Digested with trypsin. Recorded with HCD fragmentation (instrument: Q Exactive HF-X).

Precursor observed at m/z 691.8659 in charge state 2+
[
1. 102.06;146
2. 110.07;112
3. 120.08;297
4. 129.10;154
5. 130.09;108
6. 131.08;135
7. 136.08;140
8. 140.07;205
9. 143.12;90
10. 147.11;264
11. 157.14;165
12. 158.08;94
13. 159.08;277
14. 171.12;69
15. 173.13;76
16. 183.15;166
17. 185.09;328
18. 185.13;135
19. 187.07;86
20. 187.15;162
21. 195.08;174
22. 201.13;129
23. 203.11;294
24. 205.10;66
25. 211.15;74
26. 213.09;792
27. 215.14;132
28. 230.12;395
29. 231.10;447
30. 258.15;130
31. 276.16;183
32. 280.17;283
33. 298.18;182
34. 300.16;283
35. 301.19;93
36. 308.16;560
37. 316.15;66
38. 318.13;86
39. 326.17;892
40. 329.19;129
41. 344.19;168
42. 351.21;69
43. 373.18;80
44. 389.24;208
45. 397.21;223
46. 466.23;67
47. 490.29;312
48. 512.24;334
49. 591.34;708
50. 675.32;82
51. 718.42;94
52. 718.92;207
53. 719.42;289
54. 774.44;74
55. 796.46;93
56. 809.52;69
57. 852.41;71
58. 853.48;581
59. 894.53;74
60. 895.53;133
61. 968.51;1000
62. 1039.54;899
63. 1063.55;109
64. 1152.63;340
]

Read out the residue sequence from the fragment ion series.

The uncharged mass of the precursor at m/z 691.8659 (2+) is 1381.717 Da.

With water plus a proton (19.018) as the starting point, the y ladder from the C-terminus reads:
y1 147.11: +128.09 = K
y2 276.16: +129.05 = E
y3 389.24: +113.08 = L/I
y4 490.29: +101.05 = T
y5 591.34: +101.05 = T
y7 853.48: +262.14 = maybe V + Y; order not shown
y8 968.51: +115.03 = D
y9 1039.54: +71.03 = A
y10 1152.63: +113.09 = L/I
Beyond the last y ion, up to the whole peptide (MH+): 230.09 = maybe E + T, or M + V; order not shown

Reading from the N-terminal end, the b series starts at a proton (1.007):
b2 231.10: +230.09 = maybe E + T, or M + V; order not shown
b3 344.19: +113.09 = L/I

These steps get as far as <gap 230.09>LAD<gap 262.14>TTLEK, leaving the gaps open. Each L may be isoleucine.

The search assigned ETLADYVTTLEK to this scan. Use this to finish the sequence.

230.09: ET, 230.090 by calculation
262.14: YV, 262.132 by calculation
Total: 1381.698 Da calculated, 1381.717 Da from the precursor.

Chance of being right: 0.99
Labelled peaks: 968.51: y_8; 1039.54: y_9; 326.17: b_3-H2O; 213.09: b_2-H2O; 591.34: y_5; 853.48: y_7; 231.10: b_2; 1152.63: y_10; 512.24: b_5-H2O; 490.29: y_4; 203.11: a_2; 300.16: LAD internal; 159.08: AD-CO internal; 147.11: y_1; 397.21: b_4-H2O; 389.24: y_3; 276.16: y_2; 344.19: b_3; 157.14: LA-CO internal; 187.15: TL-CO internal; 129.10: y_1-H2O; 102.06: a_1; 136.08: Imm-Y; 185.13: LA internal; 215.14: TL internal; 258.15: y_2-H2O; 201.13: VT internal; 130.09: y_1-NH3; 187.07: AD internal; 173.13: VT-CO internal